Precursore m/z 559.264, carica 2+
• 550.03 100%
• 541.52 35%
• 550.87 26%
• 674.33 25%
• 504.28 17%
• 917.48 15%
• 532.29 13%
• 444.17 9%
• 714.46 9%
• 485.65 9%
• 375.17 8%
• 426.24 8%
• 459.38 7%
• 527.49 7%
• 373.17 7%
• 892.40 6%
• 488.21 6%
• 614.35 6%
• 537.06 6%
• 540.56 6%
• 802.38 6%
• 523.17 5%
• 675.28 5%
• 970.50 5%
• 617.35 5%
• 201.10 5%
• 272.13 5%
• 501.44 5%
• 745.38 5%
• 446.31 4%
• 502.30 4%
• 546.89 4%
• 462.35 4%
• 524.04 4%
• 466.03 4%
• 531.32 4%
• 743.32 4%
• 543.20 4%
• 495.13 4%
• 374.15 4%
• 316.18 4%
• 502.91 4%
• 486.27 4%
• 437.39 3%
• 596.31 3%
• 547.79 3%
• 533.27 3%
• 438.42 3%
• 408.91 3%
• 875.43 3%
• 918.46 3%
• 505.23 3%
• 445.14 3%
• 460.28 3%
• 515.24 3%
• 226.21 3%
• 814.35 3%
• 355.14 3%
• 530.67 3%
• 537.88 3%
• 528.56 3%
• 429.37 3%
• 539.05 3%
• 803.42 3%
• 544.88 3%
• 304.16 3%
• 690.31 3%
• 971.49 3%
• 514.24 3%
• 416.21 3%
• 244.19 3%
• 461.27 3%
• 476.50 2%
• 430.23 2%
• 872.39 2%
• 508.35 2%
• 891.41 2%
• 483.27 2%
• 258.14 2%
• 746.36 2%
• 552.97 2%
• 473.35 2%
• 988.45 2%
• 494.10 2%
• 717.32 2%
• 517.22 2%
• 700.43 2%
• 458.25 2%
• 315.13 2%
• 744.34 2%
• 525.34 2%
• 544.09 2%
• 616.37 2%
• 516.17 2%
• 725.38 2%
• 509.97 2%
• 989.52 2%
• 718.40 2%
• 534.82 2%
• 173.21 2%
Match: AEDGAGLEARE
Certainty: 99%
Molecular formula: C44H72N14O20
Calculated monoisotopic mass: 1116.5047 Da
Matched intensity: 47%
Bonds covered: 9 of 10
Neutral mass: 1116.513 Da
Peptide ends: one end was not made by the enzyme
Fragment matches: 304.16 is y2 | 375.17 is y3 | 504.28 is y4 | 617.35 is y5 | 674.33 is y6 | 745.38 is y7 | 917.48 is y9 | 201.10 is b2 | 316.18 is b3 | 373.17 is b4 | 444.17 is b5 | 614.35 is b7 | 743.32 is b8 | 814.35 is b9 | 970.50 is b10 | 485.65 is b10(2+) | 355.14 is b4-H2O | 426.24 is b5-H2O | 483.27 is b6-H2O | 596.31 is b7-H2O | 725.38 is b8-H2O | 173.21 is a2 | 550.03 is p-H2O(2+) | 445.14 is b5 isotope | 505.23 is y4 isotope | 675.28 is y6 isotope | 744.34 is b8 isotope | 746.36 is y7 isotope | 918.46 is y9 isotope | 971.49 is b10 isotope

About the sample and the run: The sample: run type: standard; material: synthetic tryptic peptide pool. Fragmentation was carried out by CID, with Orbitrap Fusion ETD as the instrument. Fragment m/z values are accurate only to about 0.5. These are synthetic peptides, not a digest.